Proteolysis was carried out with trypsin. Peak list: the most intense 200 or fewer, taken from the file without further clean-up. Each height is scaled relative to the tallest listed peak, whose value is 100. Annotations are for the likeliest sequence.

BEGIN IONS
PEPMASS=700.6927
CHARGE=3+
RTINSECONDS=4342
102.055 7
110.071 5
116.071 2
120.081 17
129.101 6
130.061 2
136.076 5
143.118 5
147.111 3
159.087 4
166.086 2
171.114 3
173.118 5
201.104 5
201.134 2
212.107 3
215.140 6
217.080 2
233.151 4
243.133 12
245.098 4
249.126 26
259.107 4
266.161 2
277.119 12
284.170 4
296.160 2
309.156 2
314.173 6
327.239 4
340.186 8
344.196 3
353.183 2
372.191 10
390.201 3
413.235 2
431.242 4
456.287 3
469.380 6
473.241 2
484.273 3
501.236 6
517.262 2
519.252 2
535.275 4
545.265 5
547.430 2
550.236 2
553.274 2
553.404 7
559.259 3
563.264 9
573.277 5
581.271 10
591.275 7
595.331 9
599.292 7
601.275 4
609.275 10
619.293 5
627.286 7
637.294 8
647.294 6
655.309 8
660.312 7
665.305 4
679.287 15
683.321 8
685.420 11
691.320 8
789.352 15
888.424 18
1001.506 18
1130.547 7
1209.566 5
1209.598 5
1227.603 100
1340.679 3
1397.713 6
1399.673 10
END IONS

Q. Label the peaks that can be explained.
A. y10 at 1227.60, a2 at 249.13, y7 at 888.42, y8 at 1001.51, imm. F at 120.08, y6 at 789.35, LE internal at 243.13, b2 at 277.12, b3-H2O at 372.19, LPE internal at 340.19, a1 at 102.06, y9 at 1130.55, y5 at 660.31, LEA internal at 314.17, b4-H2O at 501.24, y12 at 1397.71, LE-CO internal at 215.14, imm. H at 110.07, y10-H2O at 1209.60, IG-CO internal at 143.12, y2 at 284.17, b2-H2O at 259.11, y3 at 431.24, b3 at 390.20, IG internal at 171.11, y11 at 1340.68, y1 at 147.11, LEA-H2O internal at 296.16, b4 at 519.25, y2-H2O at 266.16

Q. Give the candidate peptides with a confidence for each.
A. {"EFLEAIGLPELVENDFHK": 0.99}

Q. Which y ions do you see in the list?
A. y1, y2, y3, y5, y6, y7, y8, y9, y10, y11 and y12.

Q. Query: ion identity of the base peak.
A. m/z 1227.603 = y10; the last 10 residues (PELVENDFHK), charge 1+.

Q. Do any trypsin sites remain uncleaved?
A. No site was missed.

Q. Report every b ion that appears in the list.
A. b2, b3 and b4.